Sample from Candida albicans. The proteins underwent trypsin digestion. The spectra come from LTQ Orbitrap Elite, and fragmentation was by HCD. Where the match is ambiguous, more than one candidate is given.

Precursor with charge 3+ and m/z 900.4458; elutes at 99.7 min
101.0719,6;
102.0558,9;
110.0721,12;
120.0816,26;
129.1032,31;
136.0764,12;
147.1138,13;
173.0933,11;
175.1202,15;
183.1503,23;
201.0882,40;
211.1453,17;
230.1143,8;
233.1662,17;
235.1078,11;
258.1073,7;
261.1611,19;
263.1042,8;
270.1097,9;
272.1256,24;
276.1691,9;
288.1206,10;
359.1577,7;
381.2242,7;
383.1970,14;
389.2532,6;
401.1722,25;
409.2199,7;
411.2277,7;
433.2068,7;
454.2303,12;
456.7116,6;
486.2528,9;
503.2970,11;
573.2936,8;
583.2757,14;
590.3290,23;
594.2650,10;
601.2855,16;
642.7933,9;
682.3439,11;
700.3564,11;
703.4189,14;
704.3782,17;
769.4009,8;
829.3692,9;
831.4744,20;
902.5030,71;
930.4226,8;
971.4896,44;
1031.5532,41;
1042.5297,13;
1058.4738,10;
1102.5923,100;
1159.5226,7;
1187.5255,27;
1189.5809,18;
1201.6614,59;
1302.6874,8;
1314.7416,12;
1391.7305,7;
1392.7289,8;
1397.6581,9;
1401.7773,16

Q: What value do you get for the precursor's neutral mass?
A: 2698.316 Da; that is (m/z − 1.00728) times 3.

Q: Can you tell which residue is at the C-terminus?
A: That is lysine (K).

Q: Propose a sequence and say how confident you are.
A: {"REDPETTTQEPIIFAPATYQYTK": "99%"}

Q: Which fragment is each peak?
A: 147.11: y1 +K, 411.23: y3 +YT, 971.49: y8, 486.25: y8(2+), 1042.53: y9 +A, 1189.58: y10 +F, 1302.69: y11 +I, 401.17: b3 +RED, 829.37: b7, 930.42: b8 +T, 1058.47: b9 +Q, 1187.53: b10 +E, 594.27: b10(2+), 642.79: b11(2+) +P, 1397.66: b12 +I, 129.10: y1-H2O, 456.71: b8-H2O(2+), 1159.52: a10, 359.16: int. TQE, 101.07: immonium Q, 102.06: immonium E, 120.08: immonium F, 136.08: immonium Y